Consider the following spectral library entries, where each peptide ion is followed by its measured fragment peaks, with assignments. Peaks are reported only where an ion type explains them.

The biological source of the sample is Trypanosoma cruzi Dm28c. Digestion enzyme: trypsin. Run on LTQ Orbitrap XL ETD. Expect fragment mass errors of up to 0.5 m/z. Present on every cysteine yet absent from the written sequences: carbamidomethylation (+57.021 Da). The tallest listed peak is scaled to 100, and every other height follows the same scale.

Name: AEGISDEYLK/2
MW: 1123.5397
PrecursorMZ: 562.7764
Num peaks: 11
201.04 17 b2
258.12 16 b3
343.30 25 a4
371.16 23 b4
406.21 11 y3-NH3
667.38 14 y5
754.41 100 y6
755.48 22 y6 13C
867.44 11 y7
924.50 76 y8
925.50 24 y8 13C
Confidence: 0.99

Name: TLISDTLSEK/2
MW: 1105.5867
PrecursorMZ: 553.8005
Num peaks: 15
187.15 25 a2
215.02 31 b2
328.18 8 b3
363.16 5 y3
446.84 20 y8++
476.25 3 y4
512.34 3 b5-H2O
674.28 4 y6-H2O
692.33 12 y6
693.41 4 y6 13C
779.35 64 y7
780.33 18 y7 13C
874.50 4 y8-H2O
892.46 100 y8
893.43 37 y8 13C
Confidence: 0.99

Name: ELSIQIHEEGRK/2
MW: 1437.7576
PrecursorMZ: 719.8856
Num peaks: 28
312.18 10 b3-H2O
360.27 20 y3
425.27 18 b4-H2O
489.39 27 y4
553.36 17 b5-H2O
555.44 11 y9++
571.28 10 b5
598.95 50 y10++
618.37 38 y5
619.36 14 y5 13C
655.62 52 y11++
666.39 15 b6-H2O
684.48 27 b6
685.57 10 b6 13C
737.39 16 y6-H2O
755.37 100 y6
756.37 40 y6 13C
803.45 10 b7-H2O
821.53 9 b7
850.51 10 y7-H2O
868.44 60 y7
869.46 29 y7 13C
950.47 10 b8
978.53 9 y8-H2O
996.54 36 y8
997.51 15 y8 13C
1079.65 9 b9
1196.70 10 y10
Confidence: 0.99